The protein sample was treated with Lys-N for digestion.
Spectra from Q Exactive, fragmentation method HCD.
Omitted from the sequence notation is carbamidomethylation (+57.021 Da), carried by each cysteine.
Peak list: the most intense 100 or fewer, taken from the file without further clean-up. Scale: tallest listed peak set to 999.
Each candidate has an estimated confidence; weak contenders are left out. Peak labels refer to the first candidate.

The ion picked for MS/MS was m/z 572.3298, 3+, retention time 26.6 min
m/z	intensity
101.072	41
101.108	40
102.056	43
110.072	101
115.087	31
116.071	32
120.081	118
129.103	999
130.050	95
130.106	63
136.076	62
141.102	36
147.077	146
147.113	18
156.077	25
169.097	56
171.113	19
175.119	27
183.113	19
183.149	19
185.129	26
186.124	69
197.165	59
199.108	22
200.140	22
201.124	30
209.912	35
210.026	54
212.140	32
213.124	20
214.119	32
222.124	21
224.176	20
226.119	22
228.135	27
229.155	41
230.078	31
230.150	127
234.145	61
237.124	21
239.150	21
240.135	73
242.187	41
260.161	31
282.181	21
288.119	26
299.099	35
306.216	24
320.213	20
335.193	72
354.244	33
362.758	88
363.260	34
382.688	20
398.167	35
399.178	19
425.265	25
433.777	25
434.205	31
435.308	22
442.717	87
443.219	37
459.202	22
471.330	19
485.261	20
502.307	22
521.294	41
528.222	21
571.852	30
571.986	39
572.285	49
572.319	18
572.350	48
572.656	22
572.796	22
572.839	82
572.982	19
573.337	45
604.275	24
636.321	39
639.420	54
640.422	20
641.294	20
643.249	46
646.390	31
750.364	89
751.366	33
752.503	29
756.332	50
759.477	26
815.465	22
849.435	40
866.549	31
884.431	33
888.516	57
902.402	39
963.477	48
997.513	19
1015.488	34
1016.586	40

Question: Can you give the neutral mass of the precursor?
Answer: It comes to 1713.968 Da, via (m/z − 1.00728) × 3.

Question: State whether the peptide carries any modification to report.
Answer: No, none to report.

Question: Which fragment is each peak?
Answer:
y2+ +KS: 234.145
y3+ +T: 335.193
y5+ +SV: 521.294
y6+ +D: 636.321
y7+ +N: 750.364
y8+ +V: 849.435
y9+ +N: 963.477
b2+ +KL: 242.187
b4+ +KT: 471.330
b6+ +PA: 639.420
b6++: 320.213
b7+ +I: 752.503
b8+ +N: 866.549
b8++: 433.777
b2-H2O+: 224.176
b8-NH3++: 425.265
a1+: 101.108
b6+ 13C: 640.422
y7+ 13C: 751.366

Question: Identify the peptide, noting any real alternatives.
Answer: KLKTPAINVNDSVTKS
How sure: high